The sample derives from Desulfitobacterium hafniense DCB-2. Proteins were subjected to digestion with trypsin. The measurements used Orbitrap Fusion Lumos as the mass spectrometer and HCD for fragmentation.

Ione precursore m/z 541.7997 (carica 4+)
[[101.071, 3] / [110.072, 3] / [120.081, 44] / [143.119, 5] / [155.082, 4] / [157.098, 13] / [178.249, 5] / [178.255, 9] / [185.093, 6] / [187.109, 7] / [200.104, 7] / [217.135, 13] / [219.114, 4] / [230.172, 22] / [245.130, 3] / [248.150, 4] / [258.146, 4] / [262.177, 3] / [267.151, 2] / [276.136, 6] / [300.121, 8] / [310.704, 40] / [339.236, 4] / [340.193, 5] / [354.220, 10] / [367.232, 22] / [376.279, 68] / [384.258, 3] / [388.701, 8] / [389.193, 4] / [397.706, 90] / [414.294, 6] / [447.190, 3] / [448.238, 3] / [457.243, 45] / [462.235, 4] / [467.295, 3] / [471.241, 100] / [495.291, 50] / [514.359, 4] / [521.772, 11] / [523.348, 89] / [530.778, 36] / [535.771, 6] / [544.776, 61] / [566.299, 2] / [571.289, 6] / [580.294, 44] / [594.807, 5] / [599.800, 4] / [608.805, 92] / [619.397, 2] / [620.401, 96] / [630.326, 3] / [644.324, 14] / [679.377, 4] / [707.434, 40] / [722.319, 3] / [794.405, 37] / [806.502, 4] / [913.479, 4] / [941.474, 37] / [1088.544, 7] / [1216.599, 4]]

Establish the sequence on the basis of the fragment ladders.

In neutral form, the 4+ precursor at m/z 541.7997 has a mass of 2163.170 Da.

Take water plus a proton (19.018) as the start and read the y series from the C-terminus:
y1 376.279: +357.261 = K(+229.16)
y2 523.348: +147.069 = F
y3 620.401: +97.053 = P
y4 707.434: +87.033 = S
y5 806.502: +99.068 = V
From the final y ion to the whole peptide (MH+): 1357.67 = residues not identified by this step

Beginning at a proton (1.007), read the b ions from the N-terminus:
b1 367.232: +366.225 = H with the terminal +229.16
b2 495.291: +128.059 = Q
b4 679.377: +184.086 = a gap, perhaps P + S
b5 794.405: +115.028 = D
b6 941.474: +147.069 = F
b7 1088.544: +147.070 = F
b ion 1216.599: +128.055 = a gap, perhaps Q, or A + G

Across the two ladders, b 1216.599 to the complement of y 806.502: 142.08 = possibly A + A

Sequence with mass gaps: [TMT6plex]-HQ<gap 184.086>DFF<gap 128.055><gap 142.08>VSPFK[TMT6plex].

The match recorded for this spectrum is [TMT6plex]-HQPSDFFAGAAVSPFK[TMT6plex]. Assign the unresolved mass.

PS weighs 184.085, for the gap of 184.086.
AG weighs 128.059, for the gap of 128.055.
AA weighs 142.074, for the gap of 142.08.
Total: 2163.152 Da calculated, 2163.170 Da from the precursor.

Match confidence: near certain, 99%
Fragment annotation:
m/z 376.279: y1+
m/z 523.348: y2+
m/z 262.177: y2++
m/z 620.401: y3+
m/z 310.704: y3++
m/z 707.434: y4+
m/z 354.220: y4++
m/z 806.502: y5+
m/z 367.232: b1+
m/z 495.291: b2+
m/z 248.150: b2++
m/z 679.377: b4+
m/z 340.193: b4++
m/z 794.405: b5+
m/z 397.706: b5++
m/z 941.474: b6+
m/z 471.241: b6++
m/z 1088.544: b7+
m/z 544.776: b7++
m/z 580.294: b8++
m/z 1216.599: b9+
m/z 608.805: b9++
m/z 644.324: b10++
m/z 388.701: b5-H2O++
m/z 389.193: b5-NH3++
m/z 462.235: b6-H2O++
m/z 535.771: b7-H2O++
m/z 571.289: b8-H2O++
m/z 599.800: b9-H2O++
m/z 339.236: a1+
m/z 467.295: a2+
m/z 913.479: a6+
m/z 157.098: internal-PS-CO
m/z 185.093: internal-PS
m/z 187.109: internal-VS
m/z 200.104: internal-AGA
m/z 217.135: internal-PF-CO
m/z 219.114: internal-FA
m/z 245.130: internal-PF
m/z 258.146: internal-AVS
m/z 276.136: internal-FAG
m/z 300.121: internal-PSD
m/z 447.190: internal-PSDF
m/z 101.071: imm. Q
m/z 110.072: imm. H
m/z 120.081: imm. F
m/z 230.172: intact tag